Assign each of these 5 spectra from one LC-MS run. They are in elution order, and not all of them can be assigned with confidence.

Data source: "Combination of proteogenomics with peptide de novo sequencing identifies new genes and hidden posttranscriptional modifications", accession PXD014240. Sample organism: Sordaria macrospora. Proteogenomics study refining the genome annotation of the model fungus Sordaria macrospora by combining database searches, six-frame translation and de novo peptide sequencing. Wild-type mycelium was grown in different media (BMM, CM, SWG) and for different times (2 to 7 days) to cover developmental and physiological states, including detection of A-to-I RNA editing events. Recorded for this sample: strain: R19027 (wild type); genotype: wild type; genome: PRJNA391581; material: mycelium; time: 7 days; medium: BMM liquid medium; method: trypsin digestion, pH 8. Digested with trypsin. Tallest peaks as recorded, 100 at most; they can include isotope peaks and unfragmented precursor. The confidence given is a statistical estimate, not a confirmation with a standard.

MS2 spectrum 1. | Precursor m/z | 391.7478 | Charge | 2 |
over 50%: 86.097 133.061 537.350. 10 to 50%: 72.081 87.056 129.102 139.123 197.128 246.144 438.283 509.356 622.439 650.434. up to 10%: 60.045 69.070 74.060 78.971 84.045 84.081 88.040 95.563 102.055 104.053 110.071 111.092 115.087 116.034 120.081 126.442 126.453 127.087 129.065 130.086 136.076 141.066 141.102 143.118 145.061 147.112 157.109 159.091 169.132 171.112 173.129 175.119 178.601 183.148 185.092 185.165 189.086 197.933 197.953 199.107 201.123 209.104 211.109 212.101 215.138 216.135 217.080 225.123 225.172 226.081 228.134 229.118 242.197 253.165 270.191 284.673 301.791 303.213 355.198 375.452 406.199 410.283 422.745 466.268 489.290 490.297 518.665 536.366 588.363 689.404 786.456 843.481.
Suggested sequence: RIPAVIN 85%
Modified residues: none | Share of listed intensity explained: 69% | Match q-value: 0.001 | Taxon: Sordaria macrospora | Measured neutral mass: 781.481 Da | Residues the ladder does not order: R1-I2, P3-A4
Interpreted peaks: 133.061 = y1, 246.144 = y2, 270.191 = b2, 438.283 = b4, 537.350 = b5, 650.434 = b6, 116.034 = y1-NH3, 228.134 = y2-H2O, 229.118 = y2-NH3, 253.165 = b2-NH3, 242.197 = a2, 410.283 = a4, 509.356 = a5, 622.439 = a6, 143.118 = AV-CO internal, 171.112 = AV internal, 72.081 = immonium V, 86.097 = immonium L/I, 87.056 = immonium N

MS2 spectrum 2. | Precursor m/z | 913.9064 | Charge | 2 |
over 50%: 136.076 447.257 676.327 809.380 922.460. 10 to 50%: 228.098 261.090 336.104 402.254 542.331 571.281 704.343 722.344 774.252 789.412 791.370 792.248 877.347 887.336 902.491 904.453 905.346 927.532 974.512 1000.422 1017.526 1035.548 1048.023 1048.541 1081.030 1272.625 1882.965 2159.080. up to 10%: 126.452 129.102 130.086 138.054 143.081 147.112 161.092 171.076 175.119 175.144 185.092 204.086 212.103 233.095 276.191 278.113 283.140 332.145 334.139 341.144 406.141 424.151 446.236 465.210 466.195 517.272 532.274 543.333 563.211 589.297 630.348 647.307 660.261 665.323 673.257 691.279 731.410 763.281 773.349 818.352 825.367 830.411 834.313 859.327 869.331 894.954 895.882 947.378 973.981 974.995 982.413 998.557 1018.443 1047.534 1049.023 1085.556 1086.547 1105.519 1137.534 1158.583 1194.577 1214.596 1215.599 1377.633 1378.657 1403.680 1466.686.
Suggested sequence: EMYMNC[Carbamidomethyl]APVTIAANNK 90%
Modified residues: carbamidomethylation on C6 | Share of listed intensity explained: 16% | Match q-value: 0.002 | Taxon: Sordaria macrospora | Measured neutral mass: 1825.798 Da | Residues the ladder does not order: E1-M2, P8-V9, A13-N15
Interpreted peaks: 147.112 = y1, 446.236 = y4, 517.272 = y5, 630.348 = y6, 731.410 = y7, 927.532 = y9, 998.557 = y10, 1158.583 = y11, 1272.625 = y12, 1403.680 = y13, 261.090 = b2, 424.151 = b3, 129.102 = y1-H2O, 130.086 = y1-NH3, 571.281 = y11-NH3 2+, 406.141 = b3-H2O, 233.095 = a2, 136.076 = immonium Y

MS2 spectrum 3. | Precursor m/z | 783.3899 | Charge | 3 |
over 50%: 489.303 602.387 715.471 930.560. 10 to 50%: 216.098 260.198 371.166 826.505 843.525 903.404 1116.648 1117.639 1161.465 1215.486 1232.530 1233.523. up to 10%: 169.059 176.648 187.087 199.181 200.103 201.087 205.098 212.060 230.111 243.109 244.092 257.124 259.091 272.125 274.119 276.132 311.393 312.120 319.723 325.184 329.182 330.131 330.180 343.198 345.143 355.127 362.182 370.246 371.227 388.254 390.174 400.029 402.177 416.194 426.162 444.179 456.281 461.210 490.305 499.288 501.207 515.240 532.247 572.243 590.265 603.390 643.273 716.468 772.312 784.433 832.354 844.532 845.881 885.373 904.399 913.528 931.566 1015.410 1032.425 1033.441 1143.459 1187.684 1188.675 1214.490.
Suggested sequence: GQGFAQQDAEEAWSQILTQLK 99%
Modified residues: none | Share of listed intensity explained: 82% | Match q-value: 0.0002 | Taxon: Sordaria macrospora | Measured neutral mass: 2347.148 Da | Residues the ladder does not order: G1-G3, Q6-D8, L20-K21
Interpreted peaks: 260.198 = y2, 388.254 = y3, 489.303 = y4, 602.387 = y5, 715.471 = y6, 843.525 = y7, 930.560 = y8, 1116.648 = y9, 1187.684 = y10, 243.109 = b3, 390.174 = b4, 461.210 = b5, 832.354 = b8, 903.404 = b9, 1032.425 = b10, 1161.465 = b11, 1232.530 = b12, 370.246 = y3-H2O, 371.227 = y3-NH3, 826.505 = y7-NH3, 913.528 = y8-NH3, 169.059 = b2-NH3, 572.243 = b6-NH3, 885.373 = b9-H2O, 1015.410 = b10-NH3, 1143.459 = b11-H2O, 1214.490 = b12-H2O, 1215.486 = b12-NH3, 362.182 = a4, 200.103 = AQ internal, 201.087 = AE internal, 205.098 = GF internal, 216.098 = SQ internal, 244.092 = QD internal, 257.124 = QQ internal, 259.091 = EE internal, 274.119 = WS internal, 276.132 = GFA internal, 312.120 = AEE-H2O internal, 325.184 = LTQ-H2O internal, 329.182 = SQI internal, 330.131 = AEE internal, 343.198 = LTQ internal, 402.177 = WSQ internal, 456.281 = QILT internal, 490.305 = y4 13C, 603.390 = y5 13C, 716.468 = y6 13C, 844.532 = y7 13C, 931.566 = y8 13C, 1233.523 = b12 13C

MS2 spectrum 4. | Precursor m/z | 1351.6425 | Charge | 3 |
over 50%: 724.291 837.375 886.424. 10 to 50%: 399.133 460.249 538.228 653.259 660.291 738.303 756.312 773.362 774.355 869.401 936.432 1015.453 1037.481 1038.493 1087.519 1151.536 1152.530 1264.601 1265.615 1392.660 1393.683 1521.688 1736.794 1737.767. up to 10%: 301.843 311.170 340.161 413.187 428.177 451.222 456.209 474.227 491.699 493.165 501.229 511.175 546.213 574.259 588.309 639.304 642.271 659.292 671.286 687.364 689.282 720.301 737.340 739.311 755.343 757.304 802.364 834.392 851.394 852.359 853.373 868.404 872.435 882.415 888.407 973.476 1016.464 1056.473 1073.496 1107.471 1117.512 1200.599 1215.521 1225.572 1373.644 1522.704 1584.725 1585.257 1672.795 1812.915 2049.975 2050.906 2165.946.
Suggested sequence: NADSSALNLPNQFSDLSLNGSGISQEQLNTVIADM[Oxidation]ESR via the M+1 peak 55% or NADSSALNLPNQFSDLSLN[Deamidated]GSGISQEQLNTVIADM[Oxidation]ESR 30%
Taxon: Sordaria macrospora | Measured neutral mass: 4051.906 Da (M+1 peak)
Interpreted peaks under the best match: 538.228 = y4, 653.259 = y5, 724.291 = y6, 837.375 = y7, 936.432 = y8, 1037.481 = y9, 1151.536 = y10, 1264.601 = y11, 1392.660 = y12, 1521.688 = y13, 1736.794 = y15, 546.213 = b6, 659.292 = b7, 886.424 = b9, 1225.572 = b12, 474.227 = y4-CH4SO, 660.291 = y6-CH4SO, 1672.795 = y15-CH4SO, 642.271 = b7-NH3, 755.343 = b8-H2O, 756.312 = b8-NH3, 868.404 = b9-H2O, 869.401 = b9-NH3, 340.161 = PNQ internal, 574.259 = PNQFS internal, 689.282 = PNQFSD internal, 1038.493 = y9 13C, 1152.530 = y10 13C, 1522.704 = y13 13C

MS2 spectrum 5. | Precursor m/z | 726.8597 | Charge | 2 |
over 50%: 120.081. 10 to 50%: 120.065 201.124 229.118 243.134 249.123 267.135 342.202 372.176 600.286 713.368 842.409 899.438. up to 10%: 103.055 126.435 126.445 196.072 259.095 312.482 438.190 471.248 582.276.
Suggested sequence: DLLEEIEGSSLFT 99%
Modified residues: none | Share of listed intensity explained: 91% | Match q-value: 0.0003 | Taxon: Sordaria macrospora | Measured neutral mass: 1451.705 Da | Residues the ladder does not order: D1-L2, S9-L11
Interpreted peaks: 120.065 = y1, 267.135 = y2, 229.118 = b2, 342.202 = b3, 471.248 = b4, 600.286 = b5, 713.368 = b6, 842.409 = b7, 899.438 = b8, 249.123 = y2-H2O, 582.276 = b5-H2O, 201.124 = a2, 243.134 = LE internal, 372.176 = LEE internal, 120.081 = immonium F